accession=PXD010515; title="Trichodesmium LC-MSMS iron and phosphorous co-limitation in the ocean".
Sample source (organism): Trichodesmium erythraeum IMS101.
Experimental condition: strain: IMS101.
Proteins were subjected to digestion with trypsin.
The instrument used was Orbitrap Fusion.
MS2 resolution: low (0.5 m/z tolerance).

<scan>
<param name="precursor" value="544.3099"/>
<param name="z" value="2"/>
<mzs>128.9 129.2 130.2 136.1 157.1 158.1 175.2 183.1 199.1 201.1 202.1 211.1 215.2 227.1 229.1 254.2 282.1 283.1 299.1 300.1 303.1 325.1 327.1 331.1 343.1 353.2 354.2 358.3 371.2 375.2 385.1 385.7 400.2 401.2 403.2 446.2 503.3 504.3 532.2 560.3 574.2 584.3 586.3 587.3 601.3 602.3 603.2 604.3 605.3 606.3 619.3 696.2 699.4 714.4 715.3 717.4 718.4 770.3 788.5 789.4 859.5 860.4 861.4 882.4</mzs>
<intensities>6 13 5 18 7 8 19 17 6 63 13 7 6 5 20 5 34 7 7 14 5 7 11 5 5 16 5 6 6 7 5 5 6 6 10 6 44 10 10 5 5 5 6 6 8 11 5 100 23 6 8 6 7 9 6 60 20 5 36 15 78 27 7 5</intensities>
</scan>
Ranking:
1. EVAALTGASLR 99%
Chemical formula: C46H82N14O16
Theoretical neutral mass: 1086.6033 Da
Precursor error: +1.8 ppm
Intensity explained: 70%
Cleavages seen: 8 of 10
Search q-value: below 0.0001
Protein's organism: Trichodesmium erythraeum
Ions assigned: y6 604.3, y9 859.5, a2 201.1, y7 717.4, y5 503.3, y8 788.5, b3-H2O 282.1, y9+i 860.4, y6+i 605.3, y7+i 718.4, b2 229.1, y1 175.2, b4-H2O 353.2, y8+i 789.4, b3 300.1, y5+i 504.3, y1-NH3 158.1, y1-H2O 157.1, b2-H2O 211.1, y3 375.2, y7-H2O 699.4, y4 446.2, b4 371.2, y3-NH3 358.3, y6-H2O 586.3, a4 343.1